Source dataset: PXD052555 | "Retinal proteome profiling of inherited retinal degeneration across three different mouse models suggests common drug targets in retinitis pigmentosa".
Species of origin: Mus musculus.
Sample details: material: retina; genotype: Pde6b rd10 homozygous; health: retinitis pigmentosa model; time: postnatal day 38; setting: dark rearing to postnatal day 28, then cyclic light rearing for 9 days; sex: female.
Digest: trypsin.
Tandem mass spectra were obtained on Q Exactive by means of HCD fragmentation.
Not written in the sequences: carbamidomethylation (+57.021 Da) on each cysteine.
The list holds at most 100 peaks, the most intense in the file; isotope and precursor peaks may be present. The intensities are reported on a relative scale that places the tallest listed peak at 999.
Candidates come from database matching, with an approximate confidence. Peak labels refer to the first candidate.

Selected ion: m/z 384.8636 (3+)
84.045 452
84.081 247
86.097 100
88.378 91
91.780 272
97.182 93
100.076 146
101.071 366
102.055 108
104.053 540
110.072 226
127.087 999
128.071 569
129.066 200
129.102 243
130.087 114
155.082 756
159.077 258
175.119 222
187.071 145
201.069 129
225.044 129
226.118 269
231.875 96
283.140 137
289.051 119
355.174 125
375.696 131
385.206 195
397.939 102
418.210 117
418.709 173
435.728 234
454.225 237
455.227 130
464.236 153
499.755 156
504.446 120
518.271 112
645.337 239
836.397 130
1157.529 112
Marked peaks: {"84.045": "imm Q-NH3", "86.097": "imm L/I", "101.071": "imm Q", "127.087": "a2", "129.066": "y1-H2O", "155.082": "b2", "226.118": "int GPA", "283.140": "b3", "418.709": "b9²⁺", "435.728": "y9²⁺", "499.755": "y10²⁺", "645.337": "y6", "836.397": "b9"}
Proposed sequence: GPQGPAGRDGLQ (low)
Observed mass: 1151.569 Da